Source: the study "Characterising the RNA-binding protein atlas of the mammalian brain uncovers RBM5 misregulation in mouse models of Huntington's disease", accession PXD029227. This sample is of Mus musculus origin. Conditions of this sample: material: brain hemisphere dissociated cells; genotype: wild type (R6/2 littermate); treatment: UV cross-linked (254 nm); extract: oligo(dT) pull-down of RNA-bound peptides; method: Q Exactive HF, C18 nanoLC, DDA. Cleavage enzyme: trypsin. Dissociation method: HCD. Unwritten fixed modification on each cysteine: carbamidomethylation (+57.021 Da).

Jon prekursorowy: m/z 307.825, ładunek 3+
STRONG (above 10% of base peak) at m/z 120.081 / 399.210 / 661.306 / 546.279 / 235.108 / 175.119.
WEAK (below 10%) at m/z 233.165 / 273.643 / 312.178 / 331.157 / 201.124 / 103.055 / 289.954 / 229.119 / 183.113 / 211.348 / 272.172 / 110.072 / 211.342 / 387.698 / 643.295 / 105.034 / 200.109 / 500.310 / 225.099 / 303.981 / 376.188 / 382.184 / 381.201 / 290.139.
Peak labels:
y1 +R	175.119
y2 +H	312.178
y3 +S	399.210
y3 2+	200.109
y4 +F	546.279
y4 2+	273.643
y5 +D	661.306
y5 2+	331.157
y6 2+ +L	387.698
b3 +FLD	376.188
y3-H2O	381.201
y3-NH3	382.184
y5-H2O	643.295
a2	233.165
internal LD-CO	201.124
internal SH	225.099
internal LD	229.119
internal FS	235.108
Imm-H	110.072
Imm-F	120.081
Candidates: {"FLDFSHR": "99%"}
Chemical formula: C43H60N12O11
Matched intensity: 90%
Bond coverage: 6 of 6
Protein match: SAFB-like transcription modulator (Sltm, Q8CH25)
Residues the ladder does not order: none